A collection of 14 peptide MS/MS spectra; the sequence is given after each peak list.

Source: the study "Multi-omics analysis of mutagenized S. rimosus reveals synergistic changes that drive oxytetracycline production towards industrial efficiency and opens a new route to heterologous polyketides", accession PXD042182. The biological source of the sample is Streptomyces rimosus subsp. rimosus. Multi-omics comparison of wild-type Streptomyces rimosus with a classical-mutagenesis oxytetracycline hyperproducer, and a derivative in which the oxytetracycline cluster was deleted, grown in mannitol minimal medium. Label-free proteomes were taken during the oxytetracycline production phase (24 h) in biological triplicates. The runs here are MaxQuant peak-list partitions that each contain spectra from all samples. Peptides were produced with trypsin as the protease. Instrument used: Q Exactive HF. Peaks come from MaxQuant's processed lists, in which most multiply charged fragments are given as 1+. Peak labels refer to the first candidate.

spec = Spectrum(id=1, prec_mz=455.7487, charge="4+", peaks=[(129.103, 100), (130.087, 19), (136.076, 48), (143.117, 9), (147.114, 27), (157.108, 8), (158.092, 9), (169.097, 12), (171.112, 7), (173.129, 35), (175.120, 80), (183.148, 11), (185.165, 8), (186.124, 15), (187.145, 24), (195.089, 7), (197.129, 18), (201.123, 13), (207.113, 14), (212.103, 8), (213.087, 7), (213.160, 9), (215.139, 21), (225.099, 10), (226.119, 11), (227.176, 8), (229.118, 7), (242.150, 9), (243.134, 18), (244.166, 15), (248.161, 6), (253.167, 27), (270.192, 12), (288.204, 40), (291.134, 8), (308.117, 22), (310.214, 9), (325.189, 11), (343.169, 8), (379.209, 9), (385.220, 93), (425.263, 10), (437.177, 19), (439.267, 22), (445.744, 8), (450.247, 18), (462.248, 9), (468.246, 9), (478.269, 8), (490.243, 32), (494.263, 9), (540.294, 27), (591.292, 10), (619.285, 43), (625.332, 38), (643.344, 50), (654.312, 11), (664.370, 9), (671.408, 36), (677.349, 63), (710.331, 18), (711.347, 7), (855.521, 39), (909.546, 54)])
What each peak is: y1 (147.11) | y2 (248.16) | y6 (671.41) | b3 (343.17) | b4 (490.24) | b5 (619.29) | y1-H2O (129.10) | y1-NH3 (130.09) | y4-NH3++ (215.14) | a4 (462.25) | a5 (591.29)
Shortlist:
1. REGFEMTIGKPQVVTK - 0.90
Mods: none | Theoretical neutral mass: 1818.9662 Da | Share of listed intensity explained: 23% | Organism: Streptomyces rimosus

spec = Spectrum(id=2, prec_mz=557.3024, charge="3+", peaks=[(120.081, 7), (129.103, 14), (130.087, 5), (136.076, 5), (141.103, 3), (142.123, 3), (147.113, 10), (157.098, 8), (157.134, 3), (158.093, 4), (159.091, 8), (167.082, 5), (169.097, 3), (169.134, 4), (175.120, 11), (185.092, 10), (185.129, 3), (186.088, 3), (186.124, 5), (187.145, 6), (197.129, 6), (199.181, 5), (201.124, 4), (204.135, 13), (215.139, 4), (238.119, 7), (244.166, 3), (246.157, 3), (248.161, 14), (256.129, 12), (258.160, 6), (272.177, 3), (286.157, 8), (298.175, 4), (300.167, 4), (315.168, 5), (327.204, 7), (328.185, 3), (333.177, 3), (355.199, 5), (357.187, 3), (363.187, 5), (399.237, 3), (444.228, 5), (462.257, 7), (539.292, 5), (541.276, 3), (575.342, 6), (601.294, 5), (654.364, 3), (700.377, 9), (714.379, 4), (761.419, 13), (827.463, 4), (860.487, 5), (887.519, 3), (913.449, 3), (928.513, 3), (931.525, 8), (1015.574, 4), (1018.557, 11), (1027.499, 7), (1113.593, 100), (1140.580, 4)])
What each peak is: y1 (147.11) | y7 (913.45) | y8 (1027.50) | y9 (1140.58) | b2 (215.14) | y1-H2O (129.10) | y1-NH3 (130.09) | b2-H2O (197.13) | b3-H2O (298.18) | a2 (187.15) | imm W (159.09)
Shortlist:
1. ITTTLINSLQWHDK - 0.90
Mods: none | Theoretical neutral mass: 1668.8835 Da | Share of listed intensity explained: 15% | Organism: Streptomyces rimosus

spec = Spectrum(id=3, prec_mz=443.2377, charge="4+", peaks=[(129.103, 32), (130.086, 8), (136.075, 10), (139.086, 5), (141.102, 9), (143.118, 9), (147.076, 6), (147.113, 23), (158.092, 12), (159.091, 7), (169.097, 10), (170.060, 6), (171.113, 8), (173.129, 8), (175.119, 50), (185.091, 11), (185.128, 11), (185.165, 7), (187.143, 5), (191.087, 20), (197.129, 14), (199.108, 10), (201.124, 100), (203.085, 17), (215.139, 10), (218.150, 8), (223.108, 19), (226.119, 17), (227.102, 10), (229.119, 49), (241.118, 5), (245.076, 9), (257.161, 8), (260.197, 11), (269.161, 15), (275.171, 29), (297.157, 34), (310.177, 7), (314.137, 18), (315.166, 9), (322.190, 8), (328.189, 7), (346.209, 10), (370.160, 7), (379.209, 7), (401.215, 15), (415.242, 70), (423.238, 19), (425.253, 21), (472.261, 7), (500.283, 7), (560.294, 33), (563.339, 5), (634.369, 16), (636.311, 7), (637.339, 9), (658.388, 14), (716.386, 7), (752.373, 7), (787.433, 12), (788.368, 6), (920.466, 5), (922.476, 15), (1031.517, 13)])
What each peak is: y1 (175.12) | y3 (401.22) | y4 (500.28) | y5 (637.34) | y6 (752.37) | y8 (922.48) | b4 (379.21) | b6 (636.31) | y1-NH3 (158.09)
Shortlist:
1. HLGAEQVIGIDHVPER - 0.90
Mods: none | Theoretical neutral mass: 1768.9220 Da | Share of listed intensity explained: 13% | Organism: Streptomyces rimosus

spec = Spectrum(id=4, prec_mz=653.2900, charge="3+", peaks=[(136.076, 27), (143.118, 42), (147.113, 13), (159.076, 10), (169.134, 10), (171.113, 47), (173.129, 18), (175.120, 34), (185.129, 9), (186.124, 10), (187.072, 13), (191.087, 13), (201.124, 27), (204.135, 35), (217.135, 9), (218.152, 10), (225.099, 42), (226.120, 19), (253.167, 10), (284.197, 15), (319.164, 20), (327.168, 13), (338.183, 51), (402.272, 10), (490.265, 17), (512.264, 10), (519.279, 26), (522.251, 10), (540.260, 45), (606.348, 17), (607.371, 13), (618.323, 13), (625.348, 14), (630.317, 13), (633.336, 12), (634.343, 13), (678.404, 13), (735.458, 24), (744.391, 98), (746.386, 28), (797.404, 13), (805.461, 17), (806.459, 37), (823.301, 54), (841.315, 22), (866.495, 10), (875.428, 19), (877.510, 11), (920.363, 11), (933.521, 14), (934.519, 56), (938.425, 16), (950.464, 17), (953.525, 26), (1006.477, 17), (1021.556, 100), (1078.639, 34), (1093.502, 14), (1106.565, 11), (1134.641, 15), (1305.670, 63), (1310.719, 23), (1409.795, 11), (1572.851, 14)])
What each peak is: y1 (147.11) | y2 (204.14) | y3 (319.16) | y5 (519.28) | y7 (744.39) | b7 (841.32) | y2-H2O (186.12) | y6-NH3 (630.32) | b7-H2O (823.30) | b8-H2O (920.36)
Shortlist:
1. EDGWHTDPFEPQTVDGK - 0.90
Mods: none | Theoretical neutral mass: 1956.8490 Da | Share of listed intensity explained: 20% | Organism: Streptomyces rimosus

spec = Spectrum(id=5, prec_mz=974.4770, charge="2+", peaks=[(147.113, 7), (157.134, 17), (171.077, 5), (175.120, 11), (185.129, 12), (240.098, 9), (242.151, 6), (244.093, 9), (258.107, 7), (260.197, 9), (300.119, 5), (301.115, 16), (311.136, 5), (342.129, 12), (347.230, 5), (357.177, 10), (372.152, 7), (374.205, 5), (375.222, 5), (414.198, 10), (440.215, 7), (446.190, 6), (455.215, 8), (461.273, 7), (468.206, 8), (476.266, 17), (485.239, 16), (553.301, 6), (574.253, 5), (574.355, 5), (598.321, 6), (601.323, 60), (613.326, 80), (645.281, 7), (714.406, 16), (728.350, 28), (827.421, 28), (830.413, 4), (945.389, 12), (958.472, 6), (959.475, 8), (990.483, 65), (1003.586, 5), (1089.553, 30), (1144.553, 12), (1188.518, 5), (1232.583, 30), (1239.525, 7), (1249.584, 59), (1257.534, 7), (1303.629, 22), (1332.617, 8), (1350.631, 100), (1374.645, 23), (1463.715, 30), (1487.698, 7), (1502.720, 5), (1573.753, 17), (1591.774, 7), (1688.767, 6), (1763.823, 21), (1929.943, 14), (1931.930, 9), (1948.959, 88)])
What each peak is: y1 (175.12) | y4 (476.27) | y5 (613.33) | y6 (728.35) | y7 (827.42) | y8 (990.48) | y9 (1089.55) | y10 (1249.58) | y11 (1350.63) | y12 (1463.72) | y13 (1591.77) | y15 (1763.82) | b2 (185.13) | b3 (242.15) | b4 (357.18) | b5 (485.24) | b6 (598.32) | b9 (958.47) | y11-H2O (1332.62) | y13-H2O (1573.75) | b5-NH3 (468.21) | a2 (157.13) | internal DQ (244.09) | internal GDQ (301.12) | internal IGDQ (414.20)
Shortlist:
1. AIGDQLTC(cam)VYVDHGLMR - 0.99
Mods: carbamidomethylation on C8 | Theoretical neutral mass: 1946.9343 Da | Share of listed intensity explained: 57% | Organism: Streptomyces rimosus

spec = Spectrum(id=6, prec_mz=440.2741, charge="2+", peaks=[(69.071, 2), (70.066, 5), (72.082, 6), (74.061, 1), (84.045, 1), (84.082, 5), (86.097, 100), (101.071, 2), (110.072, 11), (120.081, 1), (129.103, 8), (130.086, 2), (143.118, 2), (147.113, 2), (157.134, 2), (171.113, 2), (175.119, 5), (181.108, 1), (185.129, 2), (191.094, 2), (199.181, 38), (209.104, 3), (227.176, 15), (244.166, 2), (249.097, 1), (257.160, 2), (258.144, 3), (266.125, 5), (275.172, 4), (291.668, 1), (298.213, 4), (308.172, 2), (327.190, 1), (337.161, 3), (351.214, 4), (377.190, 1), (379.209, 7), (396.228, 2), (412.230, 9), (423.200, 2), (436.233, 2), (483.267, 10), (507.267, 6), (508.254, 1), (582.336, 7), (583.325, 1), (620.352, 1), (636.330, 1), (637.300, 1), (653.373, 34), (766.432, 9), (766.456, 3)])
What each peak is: y1 (147.11) | y2 (275.17) | y3 (412.23) | y4 (483.27) | y5 (582.34) | y5++ (291.67) | y6 (653.37) | y6++ (327.19) | y7 (766.46) | b2 (227.18) | b3 (298.21) | y1-H2O (129.10) | y1-NH3 (130.09) | y2-H2O (257.16) | y2-NH3 (258.14) | a2 (199.18) | internal AV-CO (143.12) | internal LA-CO (157.13) | internal AV (171.11) | internal AH-CO (181.11) | internal LA (185.13) | internal AH (209.10) | internal HQ (266.13) | internal VAH (308.17) | internal AHQ (337.16) | internal AVAH (379.21) | internal VAHQ (436.23) | imm V (72.08) | imm Q-NH3 (84.05) | imm K-NH3 (84.08) | imm L/I (86.10) | imm Q (101.07) | imm H (110.07)
Shortlist:
1. ILAVAHQK - 0.99
Mods: none | Theoretical neutral mass: 878.5338 Da | Share of listed intensity explained: 86% | Organism: Streptomyces rimosus

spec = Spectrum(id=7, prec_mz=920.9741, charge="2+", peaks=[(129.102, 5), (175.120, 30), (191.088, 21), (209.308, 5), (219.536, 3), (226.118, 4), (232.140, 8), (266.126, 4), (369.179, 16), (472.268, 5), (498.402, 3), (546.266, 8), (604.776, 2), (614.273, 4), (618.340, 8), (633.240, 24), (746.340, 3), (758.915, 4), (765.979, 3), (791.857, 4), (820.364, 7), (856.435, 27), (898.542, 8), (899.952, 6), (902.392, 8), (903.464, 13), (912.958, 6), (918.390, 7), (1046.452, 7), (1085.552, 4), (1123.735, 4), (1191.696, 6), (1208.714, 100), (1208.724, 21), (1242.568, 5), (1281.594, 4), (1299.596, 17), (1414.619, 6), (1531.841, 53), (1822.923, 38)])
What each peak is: y1 (175.12) | y8 (898.54) | y11 (1208.71) | y14 (1531.84) | b6 (633.24) | y11-NH3 (1191.70)
Shortlist:
1. GHDAHDGPRPLVLTAER - 0.90
Mods: none | Theoretical neutral mass: 1839.9340 Da | Share of listed intensity explained: 43% | Organism: Streptomyces rimosus

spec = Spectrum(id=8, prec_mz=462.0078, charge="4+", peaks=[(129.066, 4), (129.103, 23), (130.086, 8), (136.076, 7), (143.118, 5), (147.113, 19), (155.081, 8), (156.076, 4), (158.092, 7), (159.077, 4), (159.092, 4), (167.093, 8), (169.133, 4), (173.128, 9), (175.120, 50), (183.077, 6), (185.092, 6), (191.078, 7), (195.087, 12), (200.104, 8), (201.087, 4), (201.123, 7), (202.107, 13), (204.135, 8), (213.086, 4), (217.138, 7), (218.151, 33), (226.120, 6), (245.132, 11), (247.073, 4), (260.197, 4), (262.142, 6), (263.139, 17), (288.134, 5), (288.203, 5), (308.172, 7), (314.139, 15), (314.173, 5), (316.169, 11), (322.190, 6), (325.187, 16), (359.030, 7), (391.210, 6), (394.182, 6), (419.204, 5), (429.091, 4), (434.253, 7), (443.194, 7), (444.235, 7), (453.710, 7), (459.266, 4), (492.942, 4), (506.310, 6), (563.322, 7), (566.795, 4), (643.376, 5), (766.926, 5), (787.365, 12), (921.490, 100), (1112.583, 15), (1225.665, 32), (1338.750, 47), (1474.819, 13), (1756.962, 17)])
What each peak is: y1 (175.12) | y2 (288.20) | y9 (1112.58) | y10 (1225.67) | y11 (1338.75) | y13++ (766.93) | b2 (200.10) | y1-NH3 (158.09) | y15-NH3 (1756.96) | b2-NH3 (183.08) | b5-H2O++ (245.13) | internal LGH (308.17) | internal PNI (325.19)
Shortlist:
1. AQLGHLLEQAERPNIR - 0.90
Mods: none | Theoretical neutral mass: 1844.0017 Da | Share of listed intensity explained: 31% | Organism: Streptomyces rimosus

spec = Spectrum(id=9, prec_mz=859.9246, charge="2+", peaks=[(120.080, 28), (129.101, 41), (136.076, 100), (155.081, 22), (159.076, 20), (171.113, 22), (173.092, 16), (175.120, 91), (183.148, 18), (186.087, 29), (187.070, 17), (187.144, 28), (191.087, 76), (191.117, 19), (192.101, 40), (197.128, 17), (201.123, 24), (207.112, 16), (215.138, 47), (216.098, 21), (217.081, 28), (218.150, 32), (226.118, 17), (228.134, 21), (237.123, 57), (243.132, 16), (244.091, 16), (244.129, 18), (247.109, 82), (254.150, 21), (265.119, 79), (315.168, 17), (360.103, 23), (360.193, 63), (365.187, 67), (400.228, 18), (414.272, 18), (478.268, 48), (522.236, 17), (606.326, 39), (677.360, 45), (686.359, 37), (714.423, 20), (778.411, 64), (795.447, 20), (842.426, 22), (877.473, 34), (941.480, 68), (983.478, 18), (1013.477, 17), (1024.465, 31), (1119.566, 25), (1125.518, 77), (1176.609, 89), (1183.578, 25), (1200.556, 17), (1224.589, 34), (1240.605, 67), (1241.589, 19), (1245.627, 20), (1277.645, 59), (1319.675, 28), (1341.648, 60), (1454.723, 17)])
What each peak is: y2 (218.15) | y3 (365.19) | y4 (478.27) | y5 (606.33) | y6 (677.36) | y7 (778.41) | y8 (941.48) | y11 (1183.58) | y12 (1240.61) | y13 (1341.65) | y14 (1454.72) | b2 (265.12) | b12 (1241.59) | y1-H2O (129.10) | y2-NH3 (201.12) | y4-CH4SO (414.27) | y8-CH4SO (877.47) | y13-CH4SO (1277.65) | b2-H2O (247.11) | b3-H2O (360.19) | b10-H2O (1024.47) | a2 (237.12) | internal TA-H2O (155.08) | internal TG (159.08) | internal TA (173.09) | internal GQ (186.09) | internal TL-CO (187.14) | internal TL-H2O (197.13) | internal TL (215.14) | internal TGG (216.10) | imm Y (136.08)
Shortlist:
1. YTLTGGGQYTAQIM(ox)AK - 0.99
Mods: oxidation on M14 | Theoretical neutral mass: 1717.8345 Da | Share of listed intensity explained: 58% | Organism: Streptomyces rimosus

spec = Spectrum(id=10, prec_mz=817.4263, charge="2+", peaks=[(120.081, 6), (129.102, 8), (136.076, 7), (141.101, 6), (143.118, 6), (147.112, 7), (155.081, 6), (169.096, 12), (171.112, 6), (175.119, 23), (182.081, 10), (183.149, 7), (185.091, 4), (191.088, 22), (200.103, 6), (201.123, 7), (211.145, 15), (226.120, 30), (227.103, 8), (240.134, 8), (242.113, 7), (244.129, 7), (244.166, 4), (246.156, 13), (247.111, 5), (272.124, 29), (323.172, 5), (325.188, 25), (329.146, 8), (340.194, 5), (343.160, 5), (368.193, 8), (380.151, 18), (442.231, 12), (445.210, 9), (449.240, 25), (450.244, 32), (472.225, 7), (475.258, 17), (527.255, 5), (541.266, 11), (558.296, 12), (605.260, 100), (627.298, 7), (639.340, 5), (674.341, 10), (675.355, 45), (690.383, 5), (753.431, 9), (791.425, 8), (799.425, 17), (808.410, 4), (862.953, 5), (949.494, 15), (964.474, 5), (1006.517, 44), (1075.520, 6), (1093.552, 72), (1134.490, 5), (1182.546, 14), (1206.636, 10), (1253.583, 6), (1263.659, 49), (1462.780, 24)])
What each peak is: y1 (175.12) | y2 (246.16) | y6 (690.38) | y7 (791.43) | y9 (949.49) | y9++ (475.26) | y10 (1006.52) | y11 (1093.55) | y12 (1206.64) | y13 (1263.66) | b3 (272.12) | a3 (244.13) | precursor-H2O++ (808.41)
Shortlist:
1. GDVVGLSGGTTTTEIAR - 0.99
Mods: none | Theoretical neutral mass: 1632.8319 Da | Share of listed intensity explained: 32% | Organism: Streptomyces rimosus

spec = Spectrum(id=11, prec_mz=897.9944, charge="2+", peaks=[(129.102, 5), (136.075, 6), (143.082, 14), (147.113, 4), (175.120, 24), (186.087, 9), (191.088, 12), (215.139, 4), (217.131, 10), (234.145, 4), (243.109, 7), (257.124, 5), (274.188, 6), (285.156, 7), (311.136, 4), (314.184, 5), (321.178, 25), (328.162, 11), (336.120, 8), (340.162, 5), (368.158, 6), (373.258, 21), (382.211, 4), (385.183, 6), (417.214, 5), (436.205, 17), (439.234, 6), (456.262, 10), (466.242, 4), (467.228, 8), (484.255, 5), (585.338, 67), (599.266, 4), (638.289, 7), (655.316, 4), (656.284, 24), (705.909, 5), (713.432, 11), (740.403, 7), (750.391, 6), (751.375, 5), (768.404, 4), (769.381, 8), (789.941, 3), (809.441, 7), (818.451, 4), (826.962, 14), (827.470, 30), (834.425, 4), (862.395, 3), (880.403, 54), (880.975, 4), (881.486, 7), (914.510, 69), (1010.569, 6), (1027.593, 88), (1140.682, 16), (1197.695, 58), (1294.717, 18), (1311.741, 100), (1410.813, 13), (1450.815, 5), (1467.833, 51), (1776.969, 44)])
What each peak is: y1 (175.12) | y2 (274.19) | y3 (373.26) | y5 (585.34) | y6 (713.43) | y7 (827.47) | y8 (914.51) | y9 (1027.59) | y10 (1140.68) | y11 (1197.70) | y12 (1311.74) | y13 (1410.81) | y13++ (705.91) | y14 (1467.83) | y16++ (826.96) | b2 (143.08) | b4 (328.16) | b5 (385.18) | b6 (484.26) | b8 (655.32) | b9 (768.40) | b10 (881.49) | y9-NH3 (1010.57) | y12-NH3 (1294.72) | y14-NH3 (1450.82) | y15-NH3++ (789.94) | y16-NH3++ (818.45) | b4-NH3 (311.14) | b5-NH3 (368.16) | b6-H2O (466.24) | b6-NH3 (467.23) | b8-NH3 (638.29) | b9-H2O (750.39) | b9-NH3 (751.38) | a9 (740.40) | internal GQ (186.09) | internal GQG (243.11) | internal AGQ (257.12) | internal QGV (285.16)
Shortlist:
1. AAGQGVNGIISNKPDVVR - 0.99
Mods: none | Theoretical neutral mass: 1793.9748 Da | Share of listed intensity explained: 72% | Organism: Streptomyces rimosus

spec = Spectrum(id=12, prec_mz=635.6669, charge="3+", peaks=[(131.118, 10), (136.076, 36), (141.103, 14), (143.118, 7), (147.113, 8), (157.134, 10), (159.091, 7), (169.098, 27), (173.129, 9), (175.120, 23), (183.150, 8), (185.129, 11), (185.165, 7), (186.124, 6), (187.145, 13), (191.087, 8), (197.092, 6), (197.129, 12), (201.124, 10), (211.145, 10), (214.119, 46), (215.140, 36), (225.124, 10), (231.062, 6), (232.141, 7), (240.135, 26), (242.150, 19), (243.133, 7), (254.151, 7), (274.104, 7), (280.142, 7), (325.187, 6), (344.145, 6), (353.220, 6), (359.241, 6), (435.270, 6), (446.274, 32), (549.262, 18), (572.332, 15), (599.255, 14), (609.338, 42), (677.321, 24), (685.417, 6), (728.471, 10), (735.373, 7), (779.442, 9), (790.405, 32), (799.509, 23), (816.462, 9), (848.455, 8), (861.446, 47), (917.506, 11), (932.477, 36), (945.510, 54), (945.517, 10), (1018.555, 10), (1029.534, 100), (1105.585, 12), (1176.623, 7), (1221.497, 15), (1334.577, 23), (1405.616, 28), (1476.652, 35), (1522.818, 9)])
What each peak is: y1 (175.12) | y3 (435.27) | y4 (572.33) | y5 (685.42) | y6 (816.46) | y7 (917.51) | y8 (1018.56) | y9 (1105.59) | y10 (1176.62) | b2 (242.15) | b2-NH3 (225.12) | b3-H2O (325.19)
Shortlist:
1. LQTLTGDASTTMLHFLR - 0.90
Mods: none | Theoretical neutral mass: 1903.9826 Da | Share of listed intensity explained: 12% | Organism: Streptomyces rimosus

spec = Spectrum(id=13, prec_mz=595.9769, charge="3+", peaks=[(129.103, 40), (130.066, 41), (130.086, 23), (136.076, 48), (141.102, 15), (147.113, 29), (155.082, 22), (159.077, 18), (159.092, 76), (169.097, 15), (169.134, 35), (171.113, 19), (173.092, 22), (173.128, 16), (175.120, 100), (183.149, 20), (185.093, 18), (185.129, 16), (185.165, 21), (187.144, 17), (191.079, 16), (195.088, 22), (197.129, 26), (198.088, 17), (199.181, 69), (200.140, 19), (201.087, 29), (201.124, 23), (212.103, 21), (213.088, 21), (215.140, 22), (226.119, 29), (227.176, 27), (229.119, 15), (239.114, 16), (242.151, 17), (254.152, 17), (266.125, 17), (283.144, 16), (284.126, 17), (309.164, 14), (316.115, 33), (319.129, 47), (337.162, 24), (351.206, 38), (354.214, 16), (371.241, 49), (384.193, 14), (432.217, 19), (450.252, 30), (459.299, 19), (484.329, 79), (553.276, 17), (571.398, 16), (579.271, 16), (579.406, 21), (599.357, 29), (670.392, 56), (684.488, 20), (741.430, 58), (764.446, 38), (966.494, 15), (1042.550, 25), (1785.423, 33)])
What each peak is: y1 (175.12) | y3 (371.24) | y4 (484.33) | y5 (599.36) | y6 (670.39) | y7 (741.43) | y9 (1042.55) | y3-NH3 (354.21) | b3-H2O (226.12) | b5-H2O (384.19) | imm W (159.09)
Shortlist:
1. SGVSALTQDWAADLPVR - 0.90
Mods: none | Theoretical neutral mass: 1784.9057 Da | Share of listed intensity explained: 30% | Organism: Streptomyces rimosus

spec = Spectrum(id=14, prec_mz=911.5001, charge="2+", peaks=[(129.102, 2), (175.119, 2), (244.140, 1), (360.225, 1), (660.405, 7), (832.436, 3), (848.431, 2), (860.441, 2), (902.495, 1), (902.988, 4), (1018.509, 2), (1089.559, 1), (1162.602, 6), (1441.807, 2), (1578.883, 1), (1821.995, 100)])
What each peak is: y1 (175.12) | y6 (660.41) | y14 (1441.81) | b2 (244.14) | b11 (1162.60) | precursor-H2O++ (902.50) | precursor-NH3++ (902.99) | precursor (1822.00)
Shortlist:
1. SRHPQVTVAADTGTLIR - 0.90
Mods: none | Theoretical neutral mass: 1820.9857 Da | Share of listed intensity explained: 89% | Organism: Streptomyces rimosus